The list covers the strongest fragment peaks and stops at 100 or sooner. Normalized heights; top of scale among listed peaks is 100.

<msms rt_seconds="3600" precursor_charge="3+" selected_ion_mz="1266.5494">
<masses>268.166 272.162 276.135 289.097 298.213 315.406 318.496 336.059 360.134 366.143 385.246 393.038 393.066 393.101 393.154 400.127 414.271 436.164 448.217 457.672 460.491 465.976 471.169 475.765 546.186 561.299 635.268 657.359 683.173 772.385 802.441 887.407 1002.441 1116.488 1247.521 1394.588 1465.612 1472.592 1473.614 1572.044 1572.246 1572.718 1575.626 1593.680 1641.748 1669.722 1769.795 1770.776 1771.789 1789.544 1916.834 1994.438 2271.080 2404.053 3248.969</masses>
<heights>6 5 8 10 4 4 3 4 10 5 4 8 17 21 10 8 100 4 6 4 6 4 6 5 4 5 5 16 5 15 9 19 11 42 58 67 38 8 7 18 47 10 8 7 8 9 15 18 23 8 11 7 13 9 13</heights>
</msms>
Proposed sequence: IAISSDAYTFRDDNAEFQC(cam)QAFMNDDDNEPVAK
ID confidence: 0.90
Competing matches: none close
Elemental formula: C161H237N43O60S2
Bond coverage: 14 of 32
Measured neutral mass: 3796.626 Da
Fragment ions: 268.166 [int(PVA)], 272.162 [y5++], 276.135 [int(FQ)], 289.097 [int(QC(cam))], 298.213 [b3], 360.134 [int(C(cam)QA)], 385.246 [b4], 414.271 [y4], 436.164 [int(FQC(cam))], 657.359 [y6], 772.385 [y7], 887.407 [y8], 1002.441 [y9], 1116.488 [y10], 1247.521 [y11], 1394.588 [y12], 1465.612 [y13], 1593.680 [y14], 1769.795 [b16], 2404.053 [b21]

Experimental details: The sample was prepared from Schistosoma mansoni. Protease: trypsin.